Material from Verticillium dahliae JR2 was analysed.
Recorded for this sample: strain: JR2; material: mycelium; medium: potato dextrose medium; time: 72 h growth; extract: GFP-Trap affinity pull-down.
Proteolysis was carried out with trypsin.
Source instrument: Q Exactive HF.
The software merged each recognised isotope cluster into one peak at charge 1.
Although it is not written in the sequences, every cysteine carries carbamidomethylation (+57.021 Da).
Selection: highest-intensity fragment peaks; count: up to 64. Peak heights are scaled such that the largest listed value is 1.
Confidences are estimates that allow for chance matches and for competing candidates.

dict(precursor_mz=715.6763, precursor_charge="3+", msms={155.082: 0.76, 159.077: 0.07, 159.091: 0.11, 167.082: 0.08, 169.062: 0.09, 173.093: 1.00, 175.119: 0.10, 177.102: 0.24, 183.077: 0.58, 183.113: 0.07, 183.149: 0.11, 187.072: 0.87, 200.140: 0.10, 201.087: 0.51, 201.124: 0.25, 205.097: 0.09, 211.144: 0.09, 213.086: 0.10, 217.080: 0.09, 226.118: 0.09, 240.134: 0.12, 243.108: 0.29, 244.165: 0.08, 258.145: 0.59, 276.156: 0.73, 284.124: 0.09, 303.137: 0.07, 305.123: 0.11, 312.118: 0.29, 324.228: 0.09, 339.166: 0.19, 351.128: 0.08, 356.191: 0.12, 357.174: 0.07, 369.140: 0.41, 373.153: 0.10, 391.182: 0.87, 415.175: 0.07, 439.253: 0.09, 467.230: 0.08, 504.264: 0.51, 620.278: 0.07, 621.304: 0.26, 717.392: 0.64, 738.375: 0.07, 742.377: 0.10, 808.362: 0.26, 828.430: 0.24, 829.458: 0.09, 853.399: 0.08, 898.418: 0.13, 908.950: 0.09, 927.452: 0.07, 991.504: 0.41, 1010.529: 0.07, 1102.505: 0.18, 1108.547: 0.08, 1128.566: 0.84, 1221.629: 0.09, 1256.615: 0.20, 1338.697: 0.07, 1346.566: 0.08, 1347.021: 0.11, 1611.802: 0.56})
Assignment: EAEGFGANLQHYNPLIDEK, probability 0.99
Elemental formula: C95H141N25O32
Precursor error: -4.8 ppm
Intensity explained: 66%
Backbone bonds with an ion: 10 of 18
Protein match: Nitroreductase domain-containing protein (BJF96_g9253, A0A2J8DG38)
Location: 144-162
Peptide ends: one end was not made by the enzyme
Order not shown by the fragments: E1-A2, E3-F5, G6-A7, N8-L9, N13-L15, E18-K19
Ions assigned:
* 159.077 = internal EG-CO
* 169.062 = internal EG-H2O
* 173.093 = a2
* 177.102 = internal GF-CO
* 183.077 = b2-H2O
* 183.149 = internal PL-CO
* 187.072 = internal EG
* 201.087 = b2
* 205.097 = internal GF
* 211.144 = internal PL
* 243.108 = internal GAN
* 258.145 = y2-H2O
* 276.156 = y2
* 312.118 = b3-H2O
* 324.228 = internal PLI
* 356.191 = internal NLQ
* 369.140 = b4-H2O
* 391.182 = y3
* 439.253 = internal PLID
* 504.264 = y4
* 742.377 = y12++
* 828.430 = y7
* 991.504 = y8
* 1128.566 = y9
* 1256.615 = y10
* 1611.802 = y14